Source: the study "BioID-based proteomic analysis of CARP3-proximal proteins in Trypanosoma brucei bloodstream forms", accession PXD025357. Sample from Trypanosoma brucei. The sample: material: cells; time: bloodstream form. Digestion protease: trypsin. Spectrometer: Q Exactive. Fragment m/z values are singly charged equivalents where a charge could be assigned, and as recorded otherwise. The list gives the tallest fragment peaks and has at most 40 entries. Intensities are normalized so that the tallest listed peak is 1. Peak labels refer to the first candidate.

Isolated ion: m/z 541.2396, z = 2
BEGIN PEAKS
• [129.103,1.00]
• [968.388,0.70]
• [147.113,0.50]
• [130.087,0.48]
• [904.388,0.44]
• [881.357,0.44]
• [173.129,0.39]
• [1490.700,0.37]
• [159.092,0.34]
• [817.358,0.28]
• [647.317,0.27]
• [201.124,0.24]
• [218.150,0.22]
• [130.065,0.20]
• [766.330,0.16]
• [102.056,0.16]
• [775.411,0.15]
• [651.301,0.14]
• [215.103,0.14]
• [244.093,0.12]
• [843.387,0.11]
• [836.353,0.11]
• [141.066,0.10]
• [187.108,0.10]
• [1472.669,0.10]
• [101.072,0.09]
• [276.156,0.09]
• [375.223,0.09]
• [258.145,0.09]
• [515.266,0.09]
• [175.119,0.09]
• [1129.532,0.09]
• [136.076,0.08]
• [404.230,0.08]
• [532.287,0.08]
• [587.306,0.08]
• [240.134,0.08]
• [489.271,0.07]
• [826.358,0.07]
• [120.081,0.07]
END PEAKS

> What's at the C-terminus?
Lysine, i.e. K.

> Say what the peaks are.
ion	m/z
immonium E	102.056
y1-18	129.103
y1-17	130.087
y1	147.113
a2	173.129
b2	201.124
y2-18	258.145
y2	276.156
y3	375.223
y5-64	587.306
y5	651.301
y6	766.330
y7-64	817.358
y7	881.357
y8-64	904.388
y8	968.388

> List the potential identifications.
{"LSDDM[Oxidation]EVEK": "99%"}

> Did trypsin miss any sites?
No, none.

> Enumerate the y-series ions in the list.
y1, y2, y3, y5, y6, y7 and y8.